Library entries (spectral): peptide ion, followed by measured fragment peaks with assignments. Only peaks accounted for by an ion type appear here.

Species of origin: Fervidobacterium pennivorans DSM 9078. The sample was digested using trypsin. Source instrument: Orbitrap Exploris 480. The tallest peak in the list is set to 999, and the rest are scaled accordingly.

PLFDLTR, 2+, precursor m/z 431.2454
120.081; 73 Imm-F
158.092; 32 y1-NH3
175.119; 169 y1
183.149; 907 a2
187.144; 13 int LT-CO
211.144; 248 b2
215.138; 19 int LT
229.119; 12 int DL
233.165; 27 int LF-CO
259.140; 73 y2-NH3
261.160; 11 int LF
263.103; 27 int FD
276.166; 38 y2
330.166; 10 int DLT
372.224; 31 y3-NH3
376.186; 49 int LFD
389.250; 336 y3
473.239; 19 b4
477.235; 11 int FDLT
487.252; 24 y4-NH3
504.277; 205 y4
633.333; 15 y5-H2O
634.320; 34 y5-NH3
651.345; 999 y5
747.403; 19 y6-NH3
764.429; 623 y6
Confidence: 0.99

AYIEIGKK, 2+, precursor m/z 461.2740
129.102; 379 y1-H2O
130.086; 95 y1-NH3
136.075; 828 Imm-Y
147.113; 154 y1
186.123; 237 int GK
207.112; 999 a2
215.138; 73 int IE-CO
235.107; 356 b2
243.134; 129 int IE
275.207; 54 y2
299.207; 68 int IGK
332.228; 160 y3
344.224; 39 y6²⁺
425.751; 47 y7²⁺
445.312; 219 y4
556.348; 98 y5-H2O
574.355; 362 y5
687.439; 562 y6
850.501; 90 y7
Confidence: 0.99

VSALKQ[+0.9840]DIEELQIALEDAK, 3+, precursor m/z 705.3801
129.102; 658 y1-H2O
147.113; 280 y1
159.112; 177 a2
169.097; 173 b2-H2O
185.128; 177 int AL
187.107; 290 b2
201.122; 162 y2-NH3
218.150; 431 y2
240.134; 174 b3-H2O
242.150; 251 int LQ
245.076; 173 int Q[+0.9840]D
333.177; 235 y3
358.160; 244 int Q[+0.9840]DI
462.221; 256 y4
575.303; 407 y5
646.340; 999 y6
743.399; 177 b7
759.424; 852 y7
856.474; 278 b8
870.457; 348 y8-NH3
887.481; 371 y8
985.516; 315 b9
1114.563; 575 b10
Confidence: 0.95

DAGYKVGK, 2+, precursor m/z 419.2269
129.102; 748 y1-H2O
130.086; 143 y1-NH3
136.076; 259 Imm-Y
147.113; 247 y1
159.076; 999 a2
187.072; 315 b2
187.107; 185 y2-NH3
204.134; 168 y2
244.093; 75 b3
303.204; 210 y3
326.195; 123 y6²⁺
349.187; 63 int GYK
361.715; 180 y7²⁺
431.303; 118 y4
448.257; 166 int GYKV
594.369; 91 y5
651.387; 502 y6
Confidence: 0.99